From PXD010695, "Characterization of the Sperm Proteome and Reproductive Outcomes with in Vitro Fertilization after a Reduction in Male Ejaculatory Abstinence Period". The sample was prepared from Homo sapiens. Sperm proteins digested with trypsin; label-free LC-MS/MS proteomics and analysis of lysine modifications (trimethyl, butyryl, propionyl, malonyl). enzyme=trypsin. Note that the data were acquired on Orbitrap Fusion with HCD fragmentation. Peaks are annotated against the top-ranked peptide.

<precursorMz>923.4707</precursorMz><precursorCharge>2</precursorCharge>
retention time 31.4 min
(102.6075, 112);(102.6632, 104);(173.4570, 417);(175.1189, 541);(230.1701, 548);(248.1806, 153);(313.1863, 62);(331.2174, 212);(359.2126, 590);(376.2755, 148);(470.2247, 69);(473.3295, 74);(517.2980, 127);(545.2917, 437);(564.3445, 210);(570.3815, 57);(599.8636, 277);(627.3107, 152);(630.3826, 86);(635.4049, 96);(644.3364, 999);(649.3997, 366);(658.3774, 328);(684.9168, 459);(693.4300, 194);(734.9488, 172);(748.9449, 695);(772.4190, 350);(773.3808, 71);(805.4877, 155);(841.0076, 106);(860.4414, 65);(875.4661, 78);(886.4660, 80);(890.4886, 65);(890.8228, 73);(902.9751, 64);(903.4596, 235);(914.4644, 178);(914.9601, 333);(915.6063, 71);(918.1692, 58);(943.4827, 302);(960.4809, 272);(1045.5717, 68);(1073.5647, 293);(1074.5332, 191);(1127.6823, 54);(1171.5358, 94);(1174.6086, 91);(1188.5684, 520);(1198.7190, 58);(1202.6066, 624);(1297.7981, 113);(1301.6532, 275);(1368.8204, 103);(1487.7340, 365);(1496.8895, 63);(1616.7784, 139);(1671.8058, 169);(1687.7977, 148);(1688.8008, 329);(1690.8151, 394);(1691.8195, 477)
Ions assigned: 175.12 y1 | 230.17 intact tag | 331.22 a1 | 359.21 b1 | 470.22 PGSLD internal | 517.30 a2 | 545.29 b2 | 627.31 y6-NH3 | 630.38 a3 | 644.34 y6 | 658.38 b3 | 772.42 b4 | 773.38 y7 | 875.47 a5 | 886.47 y8 | 903.46 b5 | 914.46 precursor-H2O++ | 914.96 precursor-NH3++ | 943.48 y9 | 960.48 b6 | 1045.57 a7 | 1073.56 b7 | 1074.53 y10 | 1171.54 y11-NH3 | 1174.61 a8 | 1188.57 y11 | 1202.61 b8 | 1301.65 y12 | 1487.73 y13
Sequence: (+229.16)-EWINMGLEPGSLDR - 99%
Modifications: a TMT 6/10/11-plex tag on the N-terminus
Molecular formula: C78[13C]4H129N20[15N]O25S
Calculated mass: 1844.9294 Da
Precursor mass error: -1.4 ppm
Explained intensity: 57%
Backbone bonds with an ion: 9 of 13
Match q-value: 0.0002
Protein match: Dynein axonemal heavy chain 1 (DNAH1, Q9P2D7)